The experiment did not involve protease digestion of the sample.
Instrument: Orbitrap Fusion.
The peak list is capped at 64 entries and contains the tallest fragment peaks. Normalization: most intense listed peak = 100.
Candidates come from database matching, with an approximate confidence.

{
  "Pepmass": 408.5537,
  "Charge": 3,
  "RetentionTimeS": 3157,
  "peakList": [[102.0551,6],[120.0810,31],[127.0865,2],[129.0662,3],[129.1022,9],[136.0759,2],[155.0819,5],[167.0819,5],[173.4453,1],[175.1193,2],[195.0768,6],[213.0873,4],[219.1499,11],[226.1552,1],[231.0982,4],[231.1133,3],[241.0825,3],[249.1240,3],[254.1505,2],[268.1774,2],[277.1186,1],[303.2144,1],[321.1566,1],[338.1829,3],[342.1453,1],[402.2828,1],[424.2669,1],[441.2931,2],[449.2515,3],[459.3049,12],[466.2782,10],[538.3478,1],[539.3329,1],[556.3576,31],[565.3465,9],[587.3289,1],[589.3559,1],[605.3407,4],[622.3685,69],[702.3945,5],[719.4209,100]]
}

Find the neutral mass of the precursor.
The expression (m/z − 1.00728) × 3 evaluates to 1222.639 Da.

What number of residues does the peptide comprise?
Its length is 10 residues.

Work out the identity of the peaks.
338.1829 -> y2 +RY | 466.2782 -> y3 +K | 565.3465 -> y4 +V | 622.3685 -> y5 +G | 719.4209 -> y6 +P | 321.1566 -> y2-NH3 | 449.2515 -> y3-NH3 | 605.3407 -> y5-NH3 | 702.3945 -> y6-NH3 | 241.0825 -> b2-H2O | 102.0551 -> a1 | 231.0982 -> a2 | 127.0865 -> int. PG-CO | 155.0819 -> int. PG | 249.1240 -> int. EF-CO | 254.1505 -> int. VPG | 277.1186 -> int. EF | 441.2931 -> int. GVKR | 538.3478 -> int. PGVKR | 120.0810 -> imm. F | 136.0759 -> imm. Y

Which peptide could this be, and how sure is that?
EEFVPGVKRY
Certainty: 99%

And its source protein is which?
Tigger transposable element-derived protein 5 (TIGD5, Q53EQ6), residues 334 to 343.